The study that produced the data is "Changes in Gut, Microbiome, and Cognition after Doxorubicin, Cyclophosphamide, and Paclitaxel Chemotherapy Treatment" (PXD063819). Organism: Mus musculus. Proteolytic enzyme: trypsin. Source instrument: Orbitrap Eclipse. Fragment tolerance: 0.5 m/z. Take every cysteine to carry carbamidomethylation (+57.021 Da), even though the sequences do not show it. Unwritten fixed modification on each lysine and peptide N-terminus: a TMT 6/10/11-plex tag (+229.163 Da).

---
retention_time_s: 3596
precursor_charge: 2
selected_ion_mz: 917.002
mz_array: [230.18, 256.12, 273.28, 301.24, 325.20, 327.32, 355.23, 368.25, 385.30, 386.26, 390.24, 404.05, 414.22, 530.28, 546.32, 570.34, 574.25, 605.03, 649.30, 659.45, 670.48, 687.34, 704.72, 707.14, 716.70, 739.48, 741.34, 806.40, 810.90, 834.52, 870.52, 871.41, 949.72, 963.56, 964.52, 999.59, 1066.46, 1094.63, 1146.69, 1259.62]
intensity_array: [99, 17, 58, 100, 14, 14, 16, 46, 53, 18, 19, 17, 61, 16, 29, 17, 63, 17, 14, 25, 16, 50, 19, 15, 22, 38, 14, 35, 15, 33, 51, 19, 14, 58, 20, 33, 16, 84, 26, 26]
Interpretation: ALCLFEMPTGVPLR (99%)
Mods: only the fixed ones
Calculated monoisotopic mass: 1831.9891 Da
Explained intensity: 66%
Cleavages seen: 8 of 13
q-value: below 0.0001
Species: Mus musculus
Measured neutral mass: 1831.989 Da
Residues whose order the peaks leave open: P8-V11, P12-R14
Matched peaks: b1 = 301.24, b7 = 1094.63, b3 or y10(2+) = 574.25, b2 = 414.22, a1 = 273.28, b6 = 963.56, y3 = 385.30, y8 = 870.52, b4 = 687.34, y3-NH3 = 368.25, y7 = 739.48, b5 = 834.52, y9 = 999.59, a3 = 546.32, y11 = 1259.62, y10 = 1146.69, a4 = 659.45, b6 isotope = 964.52, y8 isotope = 871.41